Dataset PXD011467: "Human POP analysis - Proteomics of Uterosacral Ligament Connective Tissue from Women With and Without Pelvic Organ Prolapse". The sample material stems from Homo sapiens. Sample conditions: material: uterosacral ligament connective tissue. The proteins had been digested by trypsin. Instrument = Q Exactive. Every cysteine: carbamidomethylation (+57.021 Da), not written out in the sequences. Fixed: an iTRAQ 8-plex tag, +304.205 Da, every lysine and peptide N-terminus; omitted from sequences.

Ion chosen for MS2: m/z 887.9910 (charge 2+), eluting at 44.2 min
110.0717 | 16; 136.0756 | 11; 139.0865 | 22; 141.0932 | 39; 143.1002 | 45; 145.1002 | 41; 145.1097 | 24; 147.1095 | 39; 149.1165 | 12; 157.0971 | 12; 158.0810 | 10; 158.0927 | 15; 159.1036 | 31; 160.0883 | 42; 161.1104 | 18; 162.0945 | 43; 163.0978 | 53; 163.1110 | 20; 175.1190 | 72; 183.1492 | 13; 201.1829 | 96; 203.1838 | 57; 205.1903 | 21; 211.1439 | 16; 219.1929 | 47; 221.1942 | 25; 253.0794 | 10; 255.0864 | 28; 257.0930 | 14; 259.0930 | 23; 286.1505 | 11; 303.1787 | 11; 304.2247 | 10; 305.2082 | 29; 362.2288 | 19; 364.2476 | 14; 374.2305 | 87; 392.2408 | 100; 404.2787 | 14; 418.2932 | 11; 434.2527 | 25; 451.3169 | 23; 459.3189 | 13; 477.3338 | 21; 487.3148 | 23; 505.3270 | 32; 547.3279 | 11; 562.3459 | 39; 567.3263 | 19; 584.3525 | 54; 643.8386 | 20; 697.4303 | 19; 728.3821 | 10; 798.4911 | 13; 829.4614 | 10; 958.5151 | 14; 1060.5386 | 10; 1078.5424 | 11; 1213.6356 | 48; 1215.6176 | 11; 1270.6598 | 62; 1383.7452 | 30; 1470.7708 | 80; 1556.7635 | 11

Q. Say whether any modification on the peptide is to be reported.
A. The answer is no.

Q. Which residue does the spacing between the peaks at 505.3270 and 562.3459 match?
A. The step is 57.0189; glycine (G) has residue mass 57.0215 and matches it.

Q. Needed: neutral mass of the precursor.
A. The calculation (m/z − 1.00728) × 2 returns 1773.967 Da.

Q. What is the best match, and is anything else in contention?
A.
* SLGPGTCTLPLAQR 0.99

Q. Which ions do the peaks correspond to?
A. 175.12 -> y1, 303.18 -> y2, 584.35 -> y5, 697.43 -> y6, 798.49 -> y7, 958.52 -> y8, 1213.64 -> y11, 1270.66 -> y12, 1383.75 -> y13, 392.24 -> b1, 505.33 -> b2, 562.35 -> b3, 1078.54 -> b8, 158.09 -> y1-17, 286.15 -> y2-17, 567.33 -> y5-17, 487.31 -> b2-18, 1060.54 -> b8-18, 364.25 -> a1, 477.33 -> a2